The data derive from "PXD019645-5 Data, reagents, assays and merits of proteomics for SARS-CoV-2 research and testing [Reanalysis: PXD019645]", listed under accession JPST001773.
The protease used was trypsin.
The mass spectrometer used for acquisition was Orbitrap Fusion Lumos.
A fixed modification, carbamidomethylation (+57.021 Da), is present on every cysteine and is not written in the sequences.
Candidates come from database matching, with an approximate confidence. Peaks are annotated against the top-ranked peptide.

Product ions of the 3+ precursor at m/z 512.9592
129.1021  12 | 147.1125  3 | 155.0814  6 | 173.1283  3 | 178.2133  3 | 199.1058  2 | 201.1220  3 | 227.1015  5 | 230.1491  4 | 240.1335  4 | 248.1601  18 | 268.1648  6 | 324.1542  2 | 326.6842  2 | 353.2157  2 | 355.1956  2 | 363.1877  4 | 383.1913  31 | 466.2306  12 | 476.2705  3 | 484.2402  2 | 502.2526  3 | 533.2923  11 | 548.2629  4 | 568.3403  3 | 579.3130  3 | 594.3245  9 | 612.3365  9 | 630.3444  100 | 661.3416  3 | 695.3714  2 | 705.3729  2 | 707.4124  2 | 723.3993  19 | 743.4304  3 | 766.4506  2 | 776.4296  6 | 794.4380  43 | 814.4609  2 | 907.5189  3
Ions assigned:
y1-H2O: 129.1021
y1: 147.1125
int PG: 155.0814
a2: 173.1283
int PE-CO: 199.1058
b2: 201.1220
int PE: 227.1015
y2-H2O: 230.1491
int PAA: 240.1335
y2: 248.1601
int LPG: 268.1648
int PEP: 324.1542
b6^2: 326.6842
int PAAL: 353.2157
int KPE: 355.1956
y3: 363.1877
int PGLD: 383.1913
int PEPAA: 466.2306
y4: 476.2705
int PGLDT: 484.2402
y5: 533.2923
int PEPAAL: 579.3130
y6-H2O: 612.3365
y6: 630.3444
b7: 723.3993
y7: 743.4304
b8-H2O: 776.4296
b8: 794.4380
y8: 814.4609
b9: 907.5189
Best hit: VTKPEPAALPGLDTK
Confidence: 99%
PTMs: none
Formula: C69H117N17O22
Precursor mass error: -0.1 ppm
Intensity explained: 91%
Backbone bonds with an ion: 10 of 14
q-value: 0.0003
Order not shown by the fragments: V1-T2, K3-P6